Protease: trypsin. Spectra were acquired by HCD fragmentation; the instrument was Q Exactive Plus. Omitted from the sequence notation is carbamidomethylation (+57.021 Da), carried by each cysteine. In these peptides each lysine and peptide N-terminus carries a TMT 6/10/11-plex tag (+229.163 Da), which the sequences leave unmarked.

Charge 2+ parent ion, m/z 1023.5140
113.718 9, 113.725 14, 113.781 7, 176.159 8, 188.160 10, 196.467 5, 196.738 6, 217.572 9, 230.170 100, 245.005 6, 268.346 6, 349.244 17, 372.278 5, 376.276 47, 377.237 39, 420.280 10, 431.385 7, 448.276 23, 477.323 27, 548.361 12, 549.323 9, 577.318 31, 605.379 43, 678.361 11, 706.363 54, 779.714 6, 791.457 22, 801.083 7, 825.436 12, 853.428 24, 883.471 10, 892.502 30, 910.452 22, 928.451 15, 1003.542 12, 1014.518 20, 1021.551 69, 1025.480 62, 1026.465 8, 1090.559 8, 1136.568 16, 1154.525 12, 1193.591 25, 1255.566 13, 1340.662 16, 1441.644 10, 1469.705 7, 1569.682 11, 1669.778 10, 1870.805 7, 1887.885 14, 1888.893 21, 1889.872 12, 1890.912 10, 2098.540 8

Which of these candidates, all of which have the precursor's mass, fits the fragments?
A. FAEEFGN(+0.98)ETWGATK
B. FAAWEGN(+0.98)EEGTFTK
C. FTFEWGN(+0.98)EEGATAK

A
b and y ion matches: 23 for A, 6 for B and 4 for C.

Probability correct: 0.99
Peak labels: 376.28 -> y1, 477.32 -> y2, 548.36 -> y3, 605.38 -> y4, 791.46 -> y5, 892.50 -> y6, 1021.55 -> y7, 1136.57 -> y8, 1193.59 -> y9, 1340.66 -> y10, 1469.71 -> y11, 1669.78 -> y13, 377.24 -> b1, 448.28 -> b2, 577.32 -> b3, 706.36 -> b4, 853.43 -> b5, 910.45 -> b6, 1025.48 -> b7, 1154.53 -> b8, 1255.57 -> b9, 1441.64 -> b10, 1569.68 -> b12, 1003.54 -> y7-H2O, 349.24 -> a1, 420.28 -> a2, 549.32 -> a3, 678.36 -> a4, 825.44 -> a5, 1014.52 -> parent-H2O++, 230.17 -> tag ion